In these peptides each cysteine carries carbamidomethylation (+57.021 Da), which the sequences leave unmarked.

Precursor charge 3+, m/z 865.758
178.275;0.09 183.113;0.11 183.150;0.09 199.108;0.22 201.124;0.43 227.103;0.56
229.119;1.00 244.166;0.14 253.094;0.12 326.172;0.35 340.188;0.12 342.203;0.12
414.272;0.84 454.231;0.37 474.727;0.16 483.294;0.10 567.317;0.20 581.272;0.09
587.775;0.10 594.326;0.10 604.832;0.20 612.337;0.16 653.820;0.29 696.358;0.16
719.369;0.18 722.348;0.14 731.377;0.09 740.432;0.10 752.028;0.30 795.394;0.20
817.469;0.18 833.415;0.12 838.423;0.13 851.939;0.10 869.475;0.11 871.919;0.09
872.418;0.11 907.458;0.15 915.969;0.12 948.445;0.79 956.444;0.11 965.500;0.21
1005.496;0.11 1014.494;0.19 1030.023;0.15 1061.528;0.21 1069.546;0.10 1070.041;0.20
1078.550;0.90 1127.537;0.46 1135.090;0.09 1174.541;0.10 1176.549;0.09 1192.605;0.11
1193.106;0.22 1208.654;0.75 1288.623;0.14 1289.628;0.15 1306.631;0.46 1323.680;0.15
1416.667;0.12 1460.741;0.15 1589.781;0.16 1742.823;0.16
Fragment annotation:
* 414.272 = y4
* 581.272 = y5 +S[Phospho]
* 1306.631 = y11
* 653.820 = y11++
* 1014.494 = y17++
* 1127.537 = y19++ +PE
* 752.028 = y19+++
* 229.119 = b2 +ID
* 342.203 = b3 +L
* 483.294 = y5-H3PO4
* 612.337 = y6-H3PO4
* 740.432 = y7-H3PO4
* 869.475 = y8-H3PO4
* 1208.654 = y11-H3PO4
* 1288.623 = y11-H2O
* 604.832 = y11-H3PO4++
* 1323.680 = y12-H3PO4
* 1460.741 = y13-H3PO4
* 1589.781 = y14-H3PO4
* 851.939 = y15-H3PO4++
* 915.969 = y16-H3PO4++
* 956.444 = y16-NH3++
* 965.500 = y17-H3PO4++
* 1005.496 = y17-H2O++
* 1030.023 = y18-H3PO4++
* 1078.550 = y19-H3PO4++
* 1135.090 = y20-H3PO4++
* 1192.605 = y21-H3PO4++
* 201.124 = a2
* 199.108 = PE-CO internal
* 227.103 = PE internal
* 253.094 = HD internal
* 326.172 = DLP internal
* 340.188 = LPE internal
* 454.231 = PEVQ internal
* 567.317 = PEVQI internal
* 696.358 = PEVQIE internal
* 1193.106 = y21-H3PO4++ M+1
* 1289.628 = y11-H2O M+1
Interpretation: IDLPEVQIEHDPELEKES[Phospho]PGLK 99%
Modified residues: phosphorylation on S18
Chemical formula: C111H180N27O42P
Measured neutral mass: 2594.252 Da

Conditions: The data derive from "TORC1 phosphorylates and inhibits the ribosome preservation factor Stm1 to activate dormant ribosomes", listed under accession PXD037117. Species in the dataset: Saccharomyces cerevisiae and Homo sapiens. Recorded for this sample: extract: phosphopeptides (Fe(III)-IMAC enrichment). What were the spectra measured on? Orbitrap Fusion Lumos.